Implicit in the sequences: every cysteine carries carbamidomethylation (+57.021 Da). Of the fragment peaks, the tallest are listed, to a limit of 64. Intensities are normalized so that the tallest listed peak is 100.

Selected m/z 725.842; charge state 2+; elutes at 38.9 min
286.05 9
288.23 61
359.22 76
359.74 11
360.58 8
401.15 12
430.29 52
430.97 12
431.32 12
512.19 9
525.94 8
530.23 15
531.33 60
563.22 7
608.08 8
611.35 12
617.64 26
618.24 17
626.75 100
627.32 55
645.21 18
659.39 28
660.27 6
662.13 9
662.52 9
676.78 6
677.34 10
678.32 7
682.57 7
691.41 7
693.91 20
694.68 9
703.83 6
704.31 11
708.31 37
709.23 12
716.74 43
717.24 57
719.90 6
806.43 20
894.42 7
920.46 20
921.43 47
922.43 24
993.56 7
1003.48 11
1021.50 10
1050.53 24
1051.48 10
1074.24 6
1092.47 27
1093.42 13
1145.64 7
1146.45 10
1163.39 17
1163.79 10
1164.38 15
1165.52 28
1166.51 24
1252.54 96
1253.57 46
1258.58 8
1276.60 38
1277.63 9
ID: VVSDEDM(ox)QTAALR
Confidence: 99%
Molecular formula: C58H99N17O24S
Monoisotopic mass: 1449.6770 Da
Cleavages seen: 12 of 12
Taxon: Prymnesium parvum
Fragment ions:
ion	m/z
y2	288.23
y3	359.22
y4	430.29
y5	531.33
y6	659.39
y7	806.43
y8	921.43
y9	1050.53
y9²⁺	525.94
y10	1165.52
y11	1252.54
y11²⁺	626.75
y12²⁺	676.78
b3	286.05
b4	401.15
b5	530.23
b6	645.21
b8	920.46
b9	1021.50
b10	1092.47
b11	1163.39
b12	1276.60
b5-H2O	512.19
b9-H2O	1003.48
b11-H2O	1145.64
b11-NH3	1146.45
b12-H2O	1258.58
a9	993.56
p-H2O²⁺	717.24
y6 M+1	660.27
y8 M+1	922.43
y9 M+1	1051.48
b10 M+1	1093.42
y10 M+1	1166.51
y11 M+1	1253.57
b12 M+1	1277.63

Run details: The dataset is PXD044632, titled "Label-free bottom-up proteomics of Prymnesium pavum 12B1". Material from Prymnesium parvum was analysed. The sample: strain: 12B1; material: lyophilized cell pellet; extract: tryptic peptides (urea/SDS lysate). Digestion was done with trypsin. Mass spectrometer: Orbitrap Fusion. Fragmentation method: CID. Fragment m/z values are accurate only to about 0.5.